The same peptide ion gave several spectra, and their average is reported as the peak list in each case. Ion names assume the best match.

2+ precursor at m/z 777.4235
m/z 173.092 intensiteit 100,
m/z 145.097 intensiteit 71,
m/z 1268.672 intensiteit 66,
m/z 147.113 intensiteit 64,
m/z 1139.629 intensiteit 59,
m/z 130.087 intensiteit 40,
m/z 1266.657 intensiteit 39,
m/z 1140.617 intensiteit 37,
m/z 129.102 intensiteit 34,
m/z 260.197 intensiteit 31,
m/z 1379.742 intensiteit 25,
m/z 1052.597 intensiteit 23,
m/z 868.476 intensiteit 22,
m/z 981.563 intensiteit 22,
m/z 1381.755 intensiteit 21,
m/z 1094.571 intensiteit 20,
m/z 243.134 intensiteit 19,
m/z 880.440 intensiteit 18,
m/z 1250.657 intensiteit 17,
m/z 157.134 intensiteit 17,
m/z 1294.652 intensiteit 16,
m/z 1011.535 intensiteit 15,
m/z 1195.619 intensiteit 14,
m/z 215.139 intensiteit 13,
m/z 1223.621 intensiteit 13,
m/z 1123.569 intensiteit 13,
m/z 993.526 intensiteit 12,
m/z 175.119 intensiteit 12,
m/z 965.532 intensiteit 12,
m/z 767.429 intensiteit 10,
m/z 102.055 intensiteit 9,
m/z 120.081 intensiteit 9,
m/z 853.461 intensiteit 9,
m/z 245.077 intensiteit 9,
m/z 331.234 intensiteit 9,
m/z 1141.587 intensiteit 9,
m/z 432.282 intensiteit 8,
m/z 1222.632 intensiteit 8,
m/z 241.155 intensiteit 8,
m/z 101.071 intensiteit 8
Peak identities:
147.113	y1 +K
260.197	y2 +L
331.234	y3 +A
432.282	y4 +T
767.429	y7 +ALE[Cation:Na]
868.476	y8 +T
981.563	y9 +L
1052.597	y10 +A
1139.629	y11 +S
1268.672	y12 +E
1381.755	y13 +I
173.092	b2 +TA
1223.621	b12
1294.652	b13 +A
129.102	y1-H2O
130.087	y1-NH3
1250.657	y12-H2O
145.097	a2
1195.619	a12
1266.657	a13
215.139	internal LT
243.134	internal IE
102.055	immonium E
1140.617	y11 M+1
ID: TAIESALTALETALK with a sodium ion in place of a proton (+21.982 Da); the site is not settled, probability 99%
Species: Escherichia coli

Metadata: Sample source (organism): Escherichia coli. Ions fragmented via HCD.